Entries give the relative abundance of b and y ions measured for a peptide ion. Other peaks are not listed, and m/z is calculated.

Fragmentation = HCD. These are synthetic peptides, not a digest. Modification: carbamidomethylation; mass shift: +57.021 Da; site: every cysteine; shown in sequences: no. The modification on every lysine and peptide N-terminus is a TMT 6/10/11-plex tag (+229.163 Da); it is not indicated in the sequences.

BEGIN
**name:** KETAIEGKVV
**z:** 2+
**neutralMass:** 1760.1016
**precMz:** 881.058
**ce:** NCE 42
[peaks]
565.845 <9> = b6²⁺
574.413 <27> = y3
587.428 <100> = b1
631.434 <79> = y4
716.471 <63> = b2
760.477 <43> = y5
772.984 <62> = b8²⁺
817.518 <56> = b3
822.519 <14> = b9²⁺
873.561 <23> = y6
888.555 <100> = b4
944.598 <14> = y7
1001.640 <54> = b5
1045.646 <21> = y8
1130.682 <67> = b6
1174.688 <9> = y9
1187.704 <19> = b7
END

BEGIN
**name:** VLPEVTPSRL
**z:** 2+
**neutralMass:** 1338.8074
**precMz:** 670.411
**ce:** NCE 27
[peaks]
132.102 <2> = y1
329.239 <68> = b1
442.323 <100> = b2
449.753 <2> = y8²⁺
472.288 <6> = y4
506.295 <3> = y9²⁺
573.336 <7> = y5
604.864 <48> = b9²⁺
668.418 <26> = b4
672.404 <33> = y6
767.486 <8> = b5
868.534 <17> = b6
898.499 <54> = y8
1011.583 <25> = y9
END

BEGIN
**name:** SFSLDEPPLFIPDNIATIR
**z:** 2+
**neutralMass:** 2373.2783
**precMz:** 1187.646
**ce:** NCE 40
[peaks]
175.119 <17> = y1
288.203 <4> = y2
317.202 <27> = b1
389.251 <4> = y3
460.288 <6> = y4
464.271 <20> = b2
551.303 <35> = b3
573.372 <4> = y5
664.387 <12> = b4
687.415 <63> = y6
733.922 <4> = y13²⁺
779.414 <100> = b5
802.442 <2> = y7
899.495 <37> = y8
908.456 <50> = b6
1005.509 <9> = b7
1012.579 <9> = y9
1102.562 <2> = b8
1159.647 <9> = y10
1215.646 <7> = b9
1272.731 <4> = y11
1362.714 <6> = b10
1369.784 <16> = y12
1466.837 <60> = y13
1475.798 <3> = b11
1595.879 <17> = y14
1710.906 <6> = y15
1823.990 <2> = y16
1911.022 <1> = y17
END

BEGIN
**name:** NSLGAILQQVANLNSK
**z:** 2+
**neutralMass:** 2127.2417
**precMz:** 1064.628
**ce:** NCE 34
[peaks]
344.213 <39> = b1
376.276 <34> = y1
431.245 <47> = b2
463.308 <50> = y2
544.329 <41> = b3
577.351 <47> = y3
601.351 <36> = b4
672.388 <94> = b5
785.472 <100> = b6
804.478 <62> = y5
875.515 <73> = y6
898.556 <86> = b7
1026.615 <45> = b8
1102.642 <41> = y8
1230.700 <40> = y9
1253.741 <56> = b10
1343.784 <48> = y10
1584.927 <40> = y13
END